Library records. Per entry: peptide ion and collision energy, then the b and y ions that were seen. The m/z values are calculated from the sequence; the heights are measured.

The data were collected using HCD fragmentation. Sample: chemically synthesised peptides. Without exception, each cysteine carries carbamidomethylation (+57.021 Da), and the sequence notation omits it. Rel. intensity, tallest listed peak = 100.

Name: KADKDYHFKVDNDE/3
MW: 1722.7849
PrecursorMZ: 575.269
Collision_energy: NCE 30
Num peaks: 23
148.060 86 y1
200.139 11 b2
263.087 64 y2
315.166 18 b3
377.130 8 y3
429.709 43 b7^2+
443.261 10 b4
502.228 36 y8^2+
503.243 24 b8^2+
558.288 62 b5
567.291 31 b9^2+
583.759 85 y9^2+
616.825 21 b10^2+
674.338 67 b11^2+
705.320 28 y11^2+
719.321 33 y6
731.360 65 b12^2+
762.834 25 y12^2+
788.873 93 b13^2+
798.352 100 y13^2+
858.410 12 b7
866.389 69 y7
1005.479 14 b8

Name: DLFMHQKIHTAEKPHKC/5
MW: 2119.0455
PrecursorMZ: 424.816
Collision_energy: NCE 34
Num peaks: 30
179.048 100 y1
222.605 6 y3^2+
229.118 33 b2
271.131 83 y4^2+
307.143 77 y2
324.164 3 y8^3+
335.179 10 y5^2+
369.850 26 y9^3+
384.199 2 b9^3+
407.545 5 y10^3+
435.219 27 y7^2+
444.202 38 y3
450.243 8 y11^3+
485.742 41 y8^2+
492.930 6 y12^3+
527.273 10 b13^3+
538.616 71 y13^3+
541.255 61 y4
554.272 20 y9^2+
582.296 14 y14^3+
610.814 4 y10^2+
631.319 3 y15^3+
669.350 8 y5
674.861 6 y11^2+
738.891 8 y12^2+
798.393 9 y6
807.420 4 y13^2+
869.430 9 y7
970.477 8 y8
1107.536 2 y9

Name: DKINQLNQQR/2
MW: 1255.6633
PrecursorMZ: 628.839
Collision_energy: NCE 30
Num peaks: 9
175.119 13 y1
244.129 44 b2
357.213 30 b3
545.279 28 y4
571.325 24 y9^2+
658.363 38 y5
786.422 28 y6
900.465 100 y7
1013.549 62 y8

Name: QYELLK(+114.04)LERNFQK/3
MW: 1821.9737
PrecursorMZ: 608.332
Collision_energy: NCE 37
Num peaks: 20
147.113 58 y1
275.171 22 y2
292.129 8 b2
411.217 11 y6^2+
421.172 7 b3
422.240 12 y3
467.759 19 y7^2+
536.283 13 y4
588.828 55 y8^2+
645.370 82 y9^2+
647.340 9 b5
692.384 71 y5
701.912 56 y10^2+
766.433 46 y11^2+
774.912 9 b11^2+
821.426 64 y6
934.510 100 y7
1002.562 10 b7
1176.648 41 y8
1289.732 19 y9

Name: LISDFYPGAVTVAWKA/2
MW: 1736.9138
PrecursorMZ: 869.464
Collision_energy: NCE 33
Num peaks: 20
218.150 30 y2
227.175 52 b2
314.207 10 b3
404.229 15 y3
429.234 23 b4
475.266 26 y4
500.285 11 y10^2+
574.335 12 y5
576.303 9 b5
581.816 3 y11^2+
675.382 19 y6
739.366 4 b6
774.451 6 y7
845.488 3 y8
902.509 8 y9
999.562 100 y10
1162.625 19 y11
1309.694 6 y12
1424.721 3 y13
1511.753 16 y14

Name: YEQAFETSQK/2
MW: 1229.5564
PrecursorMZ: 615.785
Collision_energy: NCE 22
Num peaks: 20
147.113 7 y1
275.171 3 y2
293.113 89 b2
362.203 14 y3
370.185 2 y6^2+
421.172 43 b3
463.251 25 y4
469.733 49 y8^2+
492.209 27 b4
534.254 9 y9^2+
592.294 33 y5
639.277 11 b5
739.362 60 y6
768.320 7 b6
810.399 77 y7
869.368 4 b7
938.458 100 y8
956.400 1 b8
1067.500 10 y9
1084.458 3 b9

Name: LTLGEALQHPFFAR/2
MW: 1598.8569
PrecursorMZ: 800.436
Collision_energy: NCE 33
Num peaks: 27
175.119 14 y1
215.139 23 b2
246.156 7 y2
385.245 4 b4
393.224 7 y3
508.277 2 y8^2+
514.287 3 b5
540.293 8 y4
543.796 8 y9^2+
585.324 9 b6
608.317 5 y10^2+
636.828 18 y11^2+
637.346 100 y5
693.370 35 y12^2+
698.408 4 b7
713.380 2 b13^2+
743.894 11 y13^2+
774.405 55 y6
826.467 3 b8
902.463 34 y7
963.526 8 b9
1015.547 24 y8
1086.584 24 y9
1215.627 8 y10
1272.648 25 y11
1385.732 13 y12
1486.780 1 y13

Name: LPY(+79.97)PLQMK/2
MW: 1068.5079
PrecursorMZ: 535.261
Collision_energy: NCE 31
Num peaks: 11
147.113 31 y1
211.144 3 b2
278.153 5 y2
406.212 1 y3
454.174 5 b3
478.719 100 y7^2+
551.227 3 b4
616.349 12 y5
664.311 3 b5
859.378 7 y6
956.431 8 y7